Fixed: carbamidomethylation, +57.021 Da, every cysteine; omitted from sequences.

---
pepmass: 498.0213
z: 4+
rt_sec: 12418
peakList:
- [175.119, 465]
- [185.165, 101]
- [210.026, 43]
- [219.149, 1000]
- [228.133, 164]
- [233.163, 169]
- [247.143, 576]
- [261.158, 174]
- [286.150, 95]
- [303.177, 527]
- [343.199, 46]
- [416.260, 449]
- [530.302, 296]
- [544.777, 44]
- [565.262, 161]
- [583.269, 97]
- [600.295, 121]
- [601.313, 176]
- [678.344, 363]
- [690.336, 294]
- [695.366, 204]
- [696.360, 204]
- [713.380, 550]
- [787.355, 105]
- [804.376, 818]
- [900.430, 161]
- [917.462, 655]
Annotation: internal FV-CO = 219.149 | y6+ = 804.376 | y7+ = 917.462 | internal FV = 247.143 | b6+ = 713.380 | y2+ = 303.177 | y1+ = 175.119 | y3+ = 416.260 | y4+ = 530.302 | y5+ = 690.336 | b6-H2O+ = 695.366 | b6-NH3+ = 696.360 | internal IF = 261.158 | internal IF-CO = 233.163 | internal NL = 228.133 | y7-NH3+ = 900.430 | b5+ = 600.295 | y6-NH3+ = 787.355 | b5-NH3+ = 583.269 | y2-NH3+ = 286.150
Top candidate: EKLDNLIFVINCNLQR (99%)
PTMs: only the fixed ones; Calculated monoisotopic mass: 1988.0513 Da; Precursor mass error: +2.4 ppm; Matched intensity: 88%; Backbone bonds with an ion: 9 of 15; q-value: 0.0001; Organism: Pseudomonas putida; Order not fixed by the main ion series: E1-N5, I7-V9

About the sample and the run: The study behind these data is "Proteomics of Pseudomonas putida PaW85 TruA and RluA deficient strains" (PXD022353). The sample was obtained from Pseudomonas putida KT2440. The sample: strain: PaW85 (KT2440 isogenic); material: whole cells; genotype: truA deletion; medium: M9 glucose + casamino acids; time: mid-log phase. Cleaved with trypsin. Spectra were acquired on LTQ Orbitrap XL.